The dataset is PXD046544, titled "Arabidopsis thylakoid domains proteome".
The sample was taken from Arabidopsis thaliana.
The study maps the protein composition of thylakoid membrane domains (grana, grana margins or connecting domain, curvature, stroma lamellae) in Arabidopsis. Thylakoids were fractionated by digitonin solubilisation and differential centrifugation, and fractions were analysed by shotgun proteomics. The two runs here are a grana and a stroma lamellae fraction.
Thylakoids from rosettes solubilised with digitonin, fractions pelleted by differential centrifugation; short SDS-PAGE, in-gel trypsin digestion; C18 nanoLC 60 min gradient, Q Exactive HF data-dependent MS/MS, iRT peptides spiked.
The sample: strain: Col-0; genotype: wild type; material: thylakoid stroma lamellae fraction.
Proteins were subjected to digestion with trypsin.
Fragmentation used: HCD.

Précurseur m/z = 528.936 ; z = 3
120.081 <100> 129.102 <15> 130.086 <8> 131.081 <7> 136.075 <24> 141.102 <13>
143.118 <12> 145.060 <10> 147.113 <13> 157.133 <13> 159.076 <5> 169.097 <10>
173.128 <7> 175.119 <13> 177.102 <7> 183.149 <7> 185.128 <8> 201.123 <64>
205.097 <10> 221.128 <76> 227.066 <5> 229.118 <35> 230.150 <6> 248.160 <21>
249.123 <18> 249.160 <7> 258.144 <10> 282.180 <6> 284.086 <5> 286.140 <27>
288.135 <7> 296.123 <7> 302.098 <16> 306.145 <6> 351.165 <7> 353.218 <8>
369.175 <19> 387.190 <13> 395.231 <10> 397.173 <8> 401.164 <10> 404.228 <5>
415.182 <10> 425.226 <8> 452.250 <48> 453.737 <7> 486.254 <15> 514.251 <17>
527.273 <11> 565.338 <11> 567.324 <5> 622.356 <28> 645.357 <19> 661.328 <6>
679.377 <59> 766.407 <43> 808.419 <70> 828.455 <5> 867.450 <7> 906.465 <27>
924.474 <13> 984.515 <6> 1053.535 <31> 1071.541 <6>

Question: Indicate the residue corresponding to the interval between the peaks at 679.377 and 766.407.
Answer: Observed 87.030, residue mass 87.032, matched to serine (S).

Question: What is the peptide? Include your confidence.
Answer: VEDGIFGTSGGIGFTK, probability 0.99

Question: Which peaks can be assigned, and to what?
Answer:
F immonium: 120.081
y1-H2O: 129.102
y1-NH3: 130.086
GT-CO internal: 131.081
SG internal: 145.060
y1: 147.113
GT internal: 159.076
FG-CO internal: 177.102
a2: 201.123
FG internal: 205.097
FT-CO internal: 221.128
b2: 229.118
y2-H2O: 230.150
y2: 248.160
FT internal: 249.123
EDG-H2O internal: 284.086
DGI internal: 286.140
FGT-H2O internal: 288.135
EDG internal: 302.098
FGT internal: 306.145
y3: 395.231
b4: 401.164
EDGI internal: 415.182
y9-H2O++: 425.226
y4: 452.250
y10-H2O++: 453.737
a5: 486.254
b5: 514.251
y11-H2O++: 527.273
y5: 565.338
y6: 622.356
b6: 661.328
y7: 679.377
y8: 766.407
y9: 867.450
y10-H2O: 906.465
y10: 924.474
y11-H2O: 1053.535
y11: 1071.541

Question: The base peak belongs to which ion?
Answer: mz=120.081; ion=F immonium; description=the immonium ion of phenylalanine

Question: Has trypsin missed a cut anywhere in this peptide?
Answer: Missed sites: 0.

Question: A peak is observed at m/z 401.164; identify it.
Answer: At m/z 401.164 the ion is b4, which denotes the first 4 residues (VEDG), charge 1+.